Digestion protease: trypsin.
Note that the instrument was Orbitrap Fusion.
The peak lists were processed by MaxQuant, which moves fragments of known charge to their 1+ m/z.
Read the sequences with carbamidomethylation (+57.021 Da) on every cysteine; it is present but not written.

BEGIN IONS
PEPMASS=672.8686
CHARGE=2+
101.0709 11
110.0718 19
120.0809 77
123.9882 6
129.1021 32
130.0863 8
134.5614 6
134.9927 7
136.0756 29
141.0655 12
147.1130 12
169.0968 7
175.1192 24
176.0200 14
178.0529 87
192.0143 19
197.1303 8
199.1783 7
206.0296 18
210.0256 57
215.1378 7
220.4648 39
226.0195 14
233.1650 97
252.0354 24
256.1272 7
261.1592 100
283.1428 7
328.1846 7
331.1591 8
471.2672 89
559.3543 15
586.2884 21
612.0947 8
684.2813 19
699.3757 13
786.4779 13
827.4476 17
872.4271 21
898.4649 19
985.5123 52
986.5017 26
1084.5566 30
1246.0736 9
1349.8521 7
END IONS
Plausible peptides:
1. FLVSAQLDPQAR 99%
Calculated monoisotopic mass: 1343.7197 Da | Error: +2.2 ppm | Explained intensity: 49% | Bonds covered: 8 of 11 | Observed mass: 1343.723 Da | Order not fixed by the main ion series: F1-L2, P9-A11
Identified fragments: b2 (261.1592); a2 (233.1650); y4 (471.2672); immonium F (120.0809); y9 (985.5123); y10 (1084.5566); y1 (175.1192); y5 (586.2884); y8 (898.4649); y7 (827.4476); y6 (699.3757); immonium Q (101.0709)